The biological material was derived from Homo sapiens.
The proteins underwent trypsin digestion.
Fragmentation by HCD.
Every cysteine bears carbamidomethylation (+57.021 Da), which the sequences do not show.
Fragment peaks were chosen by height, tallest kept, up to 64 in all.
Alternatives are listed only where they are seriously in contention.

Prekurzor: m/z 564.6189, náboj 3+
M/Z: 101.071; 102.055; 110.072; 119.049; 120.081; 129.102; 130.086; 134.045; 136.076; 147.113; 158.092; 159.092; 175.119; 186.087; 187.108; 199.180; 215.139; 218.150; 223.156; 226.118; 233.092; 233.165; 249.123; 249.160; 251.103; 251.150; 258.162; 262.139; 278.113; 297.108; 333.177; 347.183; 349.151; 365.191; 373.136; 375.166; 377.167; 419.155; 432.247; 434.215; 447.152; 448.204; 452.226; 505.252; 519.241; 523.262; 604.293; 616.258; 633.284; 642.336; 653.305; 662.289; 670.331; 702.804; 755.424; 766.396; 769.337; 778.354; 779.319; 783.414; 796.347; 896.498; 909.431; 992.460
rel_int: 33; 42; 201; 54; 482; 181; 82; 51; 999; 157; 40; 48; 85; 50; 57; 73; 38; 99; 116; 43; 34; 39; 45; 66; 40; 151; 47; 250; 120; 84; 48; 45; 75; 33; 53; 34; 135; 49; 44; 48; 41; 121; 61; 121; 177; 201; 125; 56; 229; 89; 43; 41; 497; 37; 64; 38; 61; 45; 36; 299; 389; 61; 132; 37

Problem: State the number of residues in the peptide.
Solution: Length: 15 residues.

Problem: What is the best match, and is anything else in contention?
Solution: HINSAFLIYNAADDK
Estimated confidence: 0.99

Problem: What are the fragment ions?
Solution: 110.072 [immonium H], 120.081 [immonium F], 129.102 [y1-H2O], 130.086 [y1-NH3], 136.076 [immonium Y], 147.113 [y1], 158.092 [internal NA-CO], 186.087 [internal NA], 223.156 [a2], 251.150 [b2], 262.139 [y2], 278.113 [internal YN], 347.183 [b3-H2O], 349.151 [internal YNA], 365.191 [b3], 373.136 [internal AADD], 377.167 [y3], 434.215 [b4-H2O], 448.204 [y4], 452.226 [b4], 505.252 [b5-H2O], 519.241 [y5], 523.262 [b5], 616.258 [y6-NH3], 633.284 [y6], 642.336 [a6], 653.305 [b6-NH3], 670.331 [b6], 755.424 [a7], 766.396 [b7-NH3], 779.319 [y7-NH3], 783.414 [b7], 796.347 [y7], 896.498 [b8], 909.431 [y8]

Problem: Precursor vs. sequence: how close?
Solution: The computed m/z is 564.6178; the error is therefore +2.0 ppm.